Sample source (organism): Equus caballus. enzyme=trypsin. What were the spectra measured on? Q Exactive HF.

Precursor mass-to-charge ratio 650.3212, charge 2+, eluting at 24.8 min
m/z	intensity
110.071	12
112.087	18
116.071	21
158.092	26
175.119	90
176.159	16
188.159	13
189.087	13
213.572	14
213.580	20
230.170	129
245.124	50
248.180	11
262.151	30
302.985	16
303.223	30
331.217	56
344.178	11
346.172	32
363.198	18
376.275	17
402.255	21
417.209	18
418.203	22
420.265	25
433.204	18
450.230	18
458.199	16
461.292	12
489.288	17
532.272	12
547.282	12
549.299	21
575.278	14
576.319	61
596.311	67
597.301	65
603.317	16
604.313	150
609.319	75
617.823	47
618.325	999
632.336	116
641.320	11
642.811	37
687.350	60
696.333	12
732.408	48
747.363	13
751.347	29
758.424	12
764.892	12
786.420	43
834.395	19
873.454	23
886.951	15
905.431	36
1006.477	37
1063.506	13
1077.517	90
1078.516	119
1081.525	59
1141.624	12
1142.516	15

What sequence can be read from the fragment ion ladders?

The precursor ion (m/z 650.3212, charge 2+) has a neutral mass of 1298.628 Da.

y ladder as read from the C-terminus, with water plus a proton (19.018) as the base:
y1 175.119: +156.101 = R
y2 262.151: +87.032 = S
y3 363.198: +101.047 = T
y4 450.230: +87.032 = S
y5 549.299: +99.069 = V
y6 696.333: +147.034 = M(+15.99)
From the final y ion to the whole peptide (MH+): 603.30 = an unassigned stretch

The b series is read from the N-terminus and starts from a proton (1.007):
b1 331.217: +330.210 = T with the terminal +229.16
b2 402.255: +71.038 = A
b3 489.288: +87.033 = S
b4 604.313: +115.025 = D
b5 751.347: +147.034 = M(+15.99)

The match is [TMT6plex]-TASDM[Oxidation]VSTSR (calculated mass 1298.634 Da).

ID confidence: near certain
Labelled peaks: y1 175.119 | y2 262.151 | y3 363.198 | y4 450.230 | y5 549.299 | y6 696.333 | b1 331.217 | b2 402.255 | b3 489.288 | b4 604.313 | b5 751.347 | y1-NH3 158.092 | y2-NH3 245.124 | y3-NH3 346.172 | y4-NH3 433.204 | y5-NH3 532.272 | y6-CH4SO 632.336 | y7-CH4SO 747.363 | y8-CH4SO 834.395 | y9-CH4SO 905.431 | b5-CH4SO 687.350 | b6-CH4SO 786.420 | b7-CH4SO 873.454 | a1 303.223 | a3 461.292 | a4 576.319 | parent-CH4SO++ 618.325 | parent-H2O++ 641.320 | imm(R-NH3) 112.087 | tag ion 230.170